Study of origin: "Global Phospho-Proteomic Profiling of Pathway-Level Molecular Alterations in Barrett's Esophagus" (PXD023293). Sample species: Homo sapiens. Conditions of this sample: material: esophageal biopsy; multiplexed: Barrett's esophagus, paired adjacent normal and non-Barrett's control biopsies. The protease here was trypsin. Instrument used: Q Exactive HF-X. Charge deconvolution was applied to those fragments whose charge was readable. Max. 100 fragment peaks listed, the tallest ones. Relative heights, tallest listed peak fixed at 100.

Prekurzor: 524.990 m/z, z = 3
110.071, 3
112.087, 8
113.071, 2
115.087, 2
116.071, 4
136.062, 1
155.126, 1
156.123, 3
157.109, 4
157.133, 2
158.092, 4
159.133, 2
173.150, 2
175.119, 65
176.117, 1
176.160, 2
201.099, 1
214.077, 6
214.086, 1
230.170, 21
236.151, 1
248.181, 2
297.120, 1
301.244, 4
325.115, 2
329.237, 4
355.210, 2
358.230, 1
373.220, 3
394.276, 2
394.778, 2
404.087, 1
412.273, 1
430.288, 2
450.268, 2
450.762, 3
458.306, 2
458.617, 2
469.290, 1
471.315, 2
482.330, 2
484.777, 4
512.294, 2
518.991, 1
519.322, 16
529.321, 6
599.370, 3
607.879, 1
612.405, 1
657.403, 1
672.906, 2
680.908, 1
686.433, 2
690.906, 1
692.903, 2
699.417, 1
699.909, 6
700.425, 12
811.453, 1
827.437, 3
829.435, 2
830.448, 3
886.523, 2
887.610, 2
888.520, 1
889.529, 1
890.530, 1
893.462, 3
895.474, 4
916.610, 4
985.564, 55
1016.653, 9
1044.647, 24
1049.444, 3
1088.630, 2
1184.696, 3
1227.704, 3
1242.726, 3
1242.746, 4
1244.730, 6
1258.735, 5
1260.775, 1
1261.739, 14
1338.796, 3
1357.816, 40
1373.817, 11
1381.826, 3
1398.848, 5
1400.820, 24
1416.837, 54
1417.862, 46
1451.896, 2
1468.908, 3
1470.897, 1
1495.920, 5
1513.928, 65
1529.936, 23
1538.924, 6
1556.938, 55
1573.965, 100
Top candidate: [TMT6plex]-VTK[TMT6plex]QEPTRR
Chance of being right: 99%
Not ruled out: none close
Modifications: a TMT 6/10/11-plex tag on the N-terminus and a TMT 6/10/11-plex tag on K3; Calculated monoisotopic mass: 1571.9513 Da; Intensity explained: 23%; Organism: Homo sapiens; Observed mass: 1571.948 Da
Peak identities: 112.087 (imm(R-NH3)) | 157.109 (y(1)-H2O+) | 158.092 (y(1)-NH3+) | 175.119 (y(1)+) | 230.170 (intact tag) | 301.244 (a(1)+) | 329.237 (b(1)+) | 394.276 (b(3)++) | 412.273 (b(2)-H2O+) | 430.288 (b(2)+) | 458.306 (b(4)++) | 512.294 (y(4)-NH3+) | 518.991 (prec-H2O+++) | 519.322 (prec-NH3+++) | 529.321 (y(4)+) | 1016.653 (a(5)+) | 1044.647 (b(5)+) | 1227.704 (y(8)-NH3+) | 1242.746 (b(7)+) | 1244.730 (y(8)+) | 1381.826 (b(8)-NH3+) | 1398.848 (b(8)+)